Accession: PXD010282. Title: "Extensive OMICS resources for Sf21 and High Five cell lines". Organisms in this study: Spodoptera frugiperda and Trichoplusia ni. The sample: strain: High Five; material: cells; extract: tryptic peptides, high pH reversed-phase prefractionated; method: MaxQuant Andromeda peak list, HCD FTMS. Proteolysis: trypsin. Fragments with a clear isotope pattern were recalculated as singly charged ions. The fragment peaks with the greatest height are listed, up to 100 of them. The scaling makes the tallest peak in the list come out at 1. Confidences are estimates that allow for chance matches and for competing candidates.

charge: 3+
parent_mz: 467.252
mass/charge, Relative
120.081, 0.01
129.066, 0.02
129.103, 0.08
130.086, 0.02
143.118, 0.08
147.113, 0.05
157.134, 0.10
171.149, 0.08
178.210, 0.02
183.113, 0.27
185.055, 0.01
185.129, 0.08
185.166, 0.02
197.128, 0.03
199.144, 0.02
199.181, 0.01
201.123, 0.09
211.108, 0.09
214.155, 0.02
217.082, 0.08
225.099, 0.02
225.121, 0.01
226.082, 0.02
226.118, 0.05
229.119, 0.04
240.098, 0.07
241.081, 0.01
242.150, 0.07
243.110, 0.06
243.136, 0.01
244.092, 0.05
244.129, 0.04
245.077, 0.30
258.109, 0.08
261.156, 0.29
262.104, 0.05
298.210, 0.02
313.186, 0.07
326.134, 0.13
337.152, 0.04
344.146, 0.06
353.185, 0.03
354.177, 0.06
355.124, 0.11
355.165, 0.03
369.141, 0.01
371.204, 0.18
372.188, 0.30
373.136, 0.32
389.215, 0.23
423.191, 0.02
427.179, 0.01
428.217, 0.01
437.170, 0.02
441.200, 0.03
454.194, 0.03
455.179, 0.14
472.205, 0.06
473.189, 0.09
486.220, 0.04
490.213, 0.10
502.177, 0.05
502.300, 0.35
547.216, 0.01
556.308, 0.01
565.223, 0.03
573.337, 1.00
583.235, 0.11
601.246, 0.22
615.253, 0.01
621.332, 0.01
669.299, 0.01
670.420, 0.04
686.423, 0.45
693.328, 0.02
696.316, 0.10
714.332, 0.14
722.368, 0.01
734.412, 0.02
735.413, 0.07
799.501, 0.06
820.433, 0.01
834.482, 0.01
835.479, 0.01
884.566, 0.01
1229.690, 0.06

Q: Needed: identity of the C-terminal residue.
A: K, lysine.

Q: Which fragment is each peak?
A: y1-H2O 129.10, y1-NH3 130.09, y1 147.11, internal LA-CO 157.13, internal LA 185.13, a2 201.12, b2-H2O 211.11, internal QI-CO 214.16, internal DE-CO 217.08, b2 229.12, internal EQ-H2O 240.10, internal QI 242.15, internal QN 243.11, y2-NH3 244.13, internal DE 245.08, internal EQ 258.11, y2 261.16, internal AIQ 313.19, b3-H2O 326.13, b3 344.15, internal DEQ-H2O 355.12, y3-H2O 371.20, y3-NH3 372.19, internal DEQ 373.14, y3 389.22, b4-H2O 455.18, internal VDEQ 472.21, b4 473.19, internal DEQI 486.22, y4 502.30, y5-NH3 556.31, y5 573.34, b5-H2O 583.24, b5 601.25, y6 686.42, b6-H2O 696.32, b6 714.33, y7 799.50

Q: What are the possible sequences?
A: EVDEQILAIQNK - very high

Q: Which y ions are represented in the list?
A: y1, y2, y3, y4, y5, y6 and y7.

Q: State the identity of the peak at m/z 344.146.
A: The peak at m/z 344.146 comes from b3, that is, the first 3 residues (EVD), charge 1+.